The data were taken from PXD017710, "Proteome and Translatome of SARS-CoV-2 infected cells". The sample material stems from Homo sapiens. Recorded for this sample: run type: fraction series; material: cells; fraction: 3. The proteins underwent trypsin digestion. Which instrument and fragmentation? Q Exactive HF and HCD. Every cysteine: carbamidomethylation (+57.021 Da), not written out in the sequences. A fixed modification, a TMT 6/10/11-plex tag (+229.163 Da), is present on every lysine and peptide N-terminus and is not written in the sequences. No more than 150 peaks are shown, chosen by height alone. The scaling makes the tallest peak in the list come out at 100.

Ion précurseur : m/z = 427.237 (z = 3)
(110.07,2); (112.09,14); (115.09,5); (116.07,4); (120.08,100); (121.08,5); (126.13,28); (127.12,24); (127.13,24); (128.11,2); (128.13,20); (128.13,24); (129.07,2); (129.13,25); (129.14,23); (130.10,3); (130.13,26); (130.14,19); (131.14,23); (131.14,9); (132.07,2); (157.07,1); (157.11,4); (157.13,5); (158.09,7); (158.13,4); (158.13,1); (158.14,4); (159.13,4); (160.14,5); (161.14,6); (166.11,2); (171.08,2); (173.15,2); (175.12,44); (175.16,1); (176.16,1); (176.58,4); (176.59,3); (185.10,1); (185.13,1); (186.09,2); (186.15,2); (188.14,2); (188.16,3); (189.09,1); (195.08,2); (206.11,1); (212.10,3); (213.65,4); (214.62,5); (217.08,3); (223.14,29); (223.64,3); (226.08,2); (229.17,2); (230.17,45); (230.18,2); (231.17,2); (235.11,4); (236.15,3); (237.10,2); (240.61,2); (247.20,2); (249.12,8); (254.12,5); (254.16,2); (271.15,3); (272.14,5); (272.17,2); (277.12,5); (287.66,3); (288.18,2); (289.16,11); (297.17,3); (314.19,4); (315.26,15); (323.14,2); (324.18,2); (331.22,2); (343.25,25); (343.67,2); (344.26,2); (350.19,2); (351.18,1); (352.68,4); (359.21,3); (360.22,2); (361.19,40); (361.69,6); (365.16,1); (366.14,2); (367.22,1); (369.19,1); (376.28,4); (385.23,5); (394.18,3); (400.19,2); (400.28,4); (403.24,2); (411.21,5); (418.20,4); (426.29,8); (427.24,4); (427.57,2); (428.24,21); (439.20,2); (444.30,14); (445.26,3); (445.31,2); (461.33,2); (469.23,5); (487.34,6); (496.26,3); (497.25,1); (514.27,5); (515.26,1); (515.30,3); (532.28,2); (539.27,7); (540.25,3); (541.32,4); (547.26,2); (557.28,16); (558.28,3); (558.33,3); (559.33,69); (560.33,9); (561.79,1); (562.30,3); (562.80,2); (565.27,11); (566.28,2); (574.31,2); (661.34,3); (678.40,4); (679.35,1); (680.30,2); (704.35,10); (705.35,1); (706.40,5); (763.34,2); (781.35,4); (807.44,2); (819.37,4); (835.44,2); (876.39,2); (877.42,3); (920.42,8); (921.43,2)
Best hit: ITDFENRR (0.99)
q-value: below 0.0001
Protein: Ubiquitin carboxyl-terminal hydrolase 7 (USP7, Q93009)
Residues: 885-892
Organism: Homo sapiens
What each peak is: 112.09 (Imm-R-NH3) | 120.08 (Imm-F) | 121.08 (Imm-F isotope) | 126.13 (reporter) | 127.12 (reporter) | 127.13 (reporter) | 128.13 (reporter) | 128.13 (reporter) | 129.13 (reporter) | 129.14 (reporter) | 130.13 (reporter) | 130.14 (reporter) | 131.14 (reporter) | 131.14 (reporter) | 157.11 (y1-H2O+) | 158.09 (y1-NH3+) | 166.11 (y2++) | 175.12 (y1+) | 189.09 (int. TD-CO) | 214.62 (y3-NH3++) | 217.08 (int. TD) | 223.14 (y3++) | 223.64 (y3++ isotope) | 230.17 (tag ion) | 231.17 (tag ion isotope) | 249.12 (int. FE-CO) | 271.15 (int. NR) | 277.12 (int. FE) | 287.66 (y4++) | 314.19 (y2-NH3+) | 315.26 (a1+) | 331.22 (y2+) | 343.25 (b1+) | 344.26 (b1+ isotope) | 352.68 (y5-NH3++) | 361.19 (y5++) | 361.69 (y5++ isotope) | 400.19 (int. ENR) | 427.24 (prec+++) | 427.57 (prec+++ isotope) | 444.30 (b2+) | 445.26 (y3+) | 445.31 (b2+ isotope) | 469.23 (y7++) | 541.32 (b3-H2O+) | 547.26 (int. FENR) | 557.28 (y4-NH3+) | 558.28 (y4-NH3+ isotope) | 559.33 (b3+) | 560.33 (b3+ isotope) | 574.31 (y4+) | 678.40 (a4+) | 704.35 (y5-NH3+) | 705.35 (y5-NH3+ isotope) | 706.40 (b4+) | 807.44 (a5+) | 819.37 (y6-NH3+) | 835.44 (b5+) | 920.42 (y7-NH3+) | 921.43 (y7-NH3+ isotope)